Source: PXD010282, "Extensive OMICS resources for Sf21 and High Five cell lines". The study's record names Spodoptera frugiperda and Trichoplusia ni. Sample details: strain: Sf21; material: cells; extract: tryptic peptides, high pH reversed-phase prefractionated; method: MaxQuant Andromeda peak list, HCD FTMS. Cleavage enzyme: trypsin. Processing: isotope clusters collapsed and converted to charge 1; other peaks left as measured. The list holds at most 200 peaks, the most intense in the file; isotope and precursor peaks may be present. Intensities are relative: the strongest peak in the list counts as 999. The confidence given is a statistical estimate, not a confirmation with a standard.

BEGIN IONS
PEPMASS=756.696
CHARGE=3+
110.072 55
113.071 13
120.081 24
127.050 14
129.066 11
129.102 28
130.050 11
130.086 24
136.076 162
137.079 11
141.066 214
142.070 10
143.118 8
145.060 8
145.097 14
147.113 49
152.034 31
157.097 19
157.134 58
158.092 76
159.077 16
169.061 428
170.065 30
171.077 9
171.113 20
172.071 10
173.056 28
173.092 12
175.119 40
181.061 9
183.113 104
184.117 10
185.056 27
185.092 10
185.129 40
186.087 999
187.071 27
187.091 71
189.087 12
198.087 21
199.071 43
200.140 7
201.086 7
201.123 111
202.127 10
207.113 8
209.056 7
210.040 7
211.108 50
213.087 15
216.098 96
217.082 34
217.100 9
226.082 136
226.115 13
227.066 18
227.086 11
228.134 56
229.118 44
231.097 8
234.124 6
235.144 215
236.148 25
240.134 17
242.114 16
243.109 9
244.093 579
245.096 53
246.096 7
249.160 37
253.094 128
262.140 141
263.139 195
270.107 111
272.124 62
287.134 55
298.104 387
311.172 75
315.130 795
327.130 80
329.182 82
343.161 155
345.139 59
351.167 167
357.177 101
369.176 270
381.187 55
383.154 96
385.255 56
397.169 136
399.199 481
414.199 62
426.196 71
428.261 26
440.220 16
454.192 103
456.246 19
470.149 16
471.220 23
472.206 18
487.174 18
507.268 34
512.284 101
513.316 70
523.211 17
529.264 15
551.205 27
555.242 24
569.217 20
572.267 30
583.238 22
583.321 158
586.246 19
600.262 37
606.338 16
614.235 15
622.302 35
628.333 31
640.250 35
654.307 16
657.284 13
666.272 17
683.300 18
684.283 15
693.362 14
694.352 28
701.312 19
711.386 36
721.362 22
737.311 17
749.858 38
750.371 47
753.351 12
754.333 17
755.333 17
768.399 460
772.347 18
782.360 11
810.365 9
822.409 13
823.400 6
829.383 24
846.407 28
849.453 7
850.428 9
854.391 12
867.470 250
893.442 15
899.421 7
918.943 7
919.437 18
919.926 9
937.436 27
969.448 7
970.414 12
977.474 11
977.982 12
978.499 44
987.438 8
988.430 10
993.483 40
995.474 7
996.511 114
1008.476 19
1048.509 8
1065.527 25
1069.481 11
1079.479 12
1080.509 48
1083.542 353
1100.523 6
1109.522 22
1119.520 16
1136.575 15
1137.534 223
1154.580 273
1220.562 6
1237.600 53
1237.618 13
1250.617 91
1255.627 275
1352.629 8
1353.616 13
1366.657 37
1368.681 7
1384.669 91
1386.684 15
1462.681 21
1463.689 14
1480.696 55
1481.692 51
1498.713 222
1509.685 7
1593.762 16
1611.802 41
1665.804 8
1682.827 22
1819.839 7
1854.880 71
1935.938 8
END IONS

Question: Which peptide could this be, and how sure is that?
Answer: ANEVGDAINETASEVGQAIHDK [0.99]

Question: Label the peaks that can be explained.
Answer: {"147.113": "y1", "262.140": "y2", "399.199": "y3", "512.284": "y4", "583.321": "y5", "768.399": "y7", "867.470": "y8", "996.511": "y9", "1083.542": "y10", "1154.580": "y11", "1255.627": "y12", "1384.669": "y13", "1498.713": "y14", "749.858": "y14++", "1611.802": "y15", "1682.827": "y16", "1854.880": "y18", "977.474": "y19++", "186.087": "b2", "315.130": "b3", "414.199": "b4", "471.220": "b5", "586.246": "b6", "657.284": "b7", "129.102": "y1-H2O", "130.086": "y1-NH3", "381.187": "y3-H2O", "693.362": "y6-H2O", "694.352": "y6-NH3", "849.453": "y8-H2O", "978.499": "y9-H2O", "1065.527": "y10-H2O", "1136.575": "y11-H2O", "1237.618": "y12-H2O", "1366.657": "y13-H2O", "1480.696": "y14-H2O", "1665.804": "y16-NH3", "918.943": "y18-H2O++", "919.437": "y18-NH3++", "1935.938": "y19-H2O", "169.061": "b2-NH3", "298.104": "b3-NH3", "397.169": "b4-NH3", "454.192": "b5-NH3", "569.217": "b6-NH3", "158.092": "a2", "287.134": "a3", "141.066": "internal AS-H2O", "145.060": "internal GD-CO", "145.097": "internal TA-CO", "157.097": "internal VG", "157.134": "internal AI-CO", "159.077": "internal AS", "173.056": "internal GD", "173.092": "internal TA", "185.129": "internal AI", "187.071": "internal DA", "189.087": "internal SE-CO", "199.071": "internal SE-H2O", "200.140": "internal IN-CO", "201.123": "internal EV-CO", "211.108": "internal EV-H2O", "213.087": "internal ET-H2O", "216.098": "internal NE-CO", "217.082": "internal SE", "226.082": "internal NE-H2O", "228.134": "internal IN", "229.118": "internal EV", "231.097": "internal ET", "244.093": "internal NE", "253.094": "internal HD", "272.124": "internal VGD", "327.130": "internal NET-H2O", "343.161": "internal NEV", "345.139": "internal NET", "357.177": "internal INE", "110.072": "imm H", "142.070": "internal AS-H2O isotope", "170.065": "b2-NH3 isotope", "187.091": "b2 isotope", "202.127": "internal EV-CO isotope", "217.100": "internal NE-CO isotope", "227.086": "internal NE-H2O isotope", "245.096": "internal NE isotope", "977.982": "y19++ isotope", "1481.692": "y14-H2O isotope"}